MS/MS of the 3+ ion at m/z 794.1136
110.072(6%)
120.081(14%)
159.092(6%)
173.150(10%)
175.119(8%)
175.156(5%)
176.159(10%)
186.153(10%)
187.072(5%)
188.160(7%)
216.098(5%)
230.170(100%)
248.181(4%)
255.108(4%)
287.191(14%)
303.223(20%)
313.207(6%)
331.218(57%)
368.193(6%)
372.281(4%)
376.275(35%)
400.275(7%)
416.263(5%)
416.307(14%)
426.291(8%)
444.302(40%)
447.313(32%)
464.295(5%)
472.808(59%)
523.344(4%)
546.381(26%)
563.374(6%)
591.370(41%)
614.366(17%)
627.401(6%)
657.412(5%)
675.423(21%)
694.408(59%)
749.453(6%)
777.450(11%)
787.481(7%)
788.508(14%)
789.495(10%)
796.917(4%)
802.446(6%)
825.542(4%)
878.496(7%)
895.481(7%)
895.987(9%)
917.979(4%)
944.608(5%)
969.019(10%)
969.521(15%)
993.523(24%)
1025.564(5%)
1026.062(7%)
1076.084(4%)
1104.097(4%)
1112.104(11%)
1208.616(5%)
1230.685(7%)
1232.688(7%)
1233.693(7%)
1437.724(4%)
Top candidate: (+229.16)-TIFWTDSQLDRIEVAK(+229.16)
Match confidence: very high
Modified residues: a TMT 6/10/11-plex tag on the N-terminus and a TMT 6/10/11-plex tag on K16
Elemental formula: C103[13C]8H176N24[15N]2O31
Calculated mass: 2379.3204 Da
Error: -0.6 ppm
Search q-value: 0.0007
Source protein: Nidogen-1 (Nid1, P10493)
Taxon: Mus musculus
Measured neutral mass: 2379.319 Da
Order not shown by the fragments: S7-Q8, L9-D10
Peaks accounted for:
y(1)+ +K(+229.16): 376.28
y(2)+ +A: 447.31
y(3)+ +V: 546.38
y(4)+ +E: 675.42
y(5)+ +I: 788.51
y(6)+ +R: 944.61
y(6)++: 472.81
y(10)++: 694.41
y(12)++ +TD: 802.45
y(13)++ +W: 895.48
y(14)++ +F: 969.02
y(15)++ +I: 1025.56
b(1)+ +(+229.16)-T: 331.22
b(2)+ +I: 444.30
b(3)+ +F: 591.37
b(4)+ +W: 777.45
b(5)+ +T: 878.50
b(6)+ +D: 993.52
b(8)+ +SQ: 1208.62
b(11)++ +LDR: 796.92
b(13)++ +IE: 917.98
y(4)-H2O+: 657.41
y(6)-NH3++: 464.30
b(2)-H2O+: 426.29
a(1)+: 303.22
a(2)+: 416.31
a(3)+: 563.37
a(4)+: 749.45
int SQ: 216.10
F immonium: 120.08
W immonium: 159.09
whole tag: 230.17
y(13)++ isotope: 895.99
y(14)++ isotope: 969.52
y(15)++ isotope: 1026.06

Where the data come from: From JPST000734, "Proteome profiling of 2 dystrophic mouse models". Organism(s): Mus musculus. Recorded for this sample: strain: C57BL/6 background; material: tibialis anterior muscle; health: mixed: healthy and Duchenne muscular dystrophy models; multiplexed genotypes: wild type, mdx, mdx52 (3 mice each); fraction: IEF fraction 50. The proteins were cleaved with trypsin. Data were collected with HCD fragmentation on Q Exactive.